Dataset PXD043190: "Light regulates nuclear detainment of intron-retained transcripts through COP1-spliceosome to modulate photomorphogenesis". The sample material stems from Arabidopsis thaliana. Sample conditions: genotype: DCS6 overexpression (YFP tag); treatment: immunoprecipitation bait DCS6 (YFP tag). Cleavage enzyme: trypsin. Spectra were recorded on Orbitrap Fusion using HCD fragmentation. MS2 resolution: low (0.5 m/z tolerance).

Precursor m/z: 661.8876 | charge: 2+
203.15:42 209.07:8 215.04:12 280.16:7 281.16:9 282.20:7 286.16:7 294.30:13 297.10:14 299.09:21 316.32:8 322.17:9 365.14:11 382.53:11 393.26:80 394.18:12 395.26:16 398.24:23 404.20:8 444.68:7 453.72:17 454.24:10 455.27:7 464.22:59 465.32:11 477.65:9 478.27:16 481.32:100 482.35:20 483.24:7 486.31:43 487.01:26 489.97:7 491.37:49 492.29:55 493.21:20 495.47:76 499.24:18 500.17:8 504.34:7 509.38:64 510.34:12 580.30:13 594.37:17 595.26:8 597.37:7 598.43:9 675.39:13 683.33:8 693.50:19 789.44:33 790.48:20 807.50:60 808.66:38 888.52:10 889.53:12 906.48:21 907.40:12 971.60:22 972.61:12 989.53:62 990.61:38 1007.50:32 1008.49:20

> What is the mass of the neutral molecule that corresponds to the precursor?
1321.761 Da [(m/z − 1.00728) × 2].

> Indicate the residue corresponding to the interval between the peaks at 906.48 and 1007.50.
The gap amounts to 101.02; the matching residue is threonine (T) at residue mass 101.05.

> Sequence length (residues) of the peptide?
13 residues.

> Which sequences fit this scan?
1. QPIAVPSNVTIAL (99%)

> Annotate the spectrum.
- 481.32: a5
- 393.26: b4-NH3
- 509.38: b5
- 989.53: b10-H2O
- 807.50: b8
- 492.29: b5-NH3
- 491.37: b5-H2O
- 203.15: y2
- 808.66: b8 13C
- 990.61: b10-H2O 13C
- 789.44: b8-H2O
- 1007.50: b10
- 906.48: b9
- 1008.49: b10 13C
- 493.21: b5-NH3 13C
- 693.50: b7
- 675.39: b7-H2O
- 907.40: b9 13C
- 510.34: b5 13C
- 394.18: b4-NH3 13C
- 889.53: b9-NH3
- 888.52: b9-H2O
- 322.17: b3-NH3
- 209.07: b2-NH3
- 316.32: y3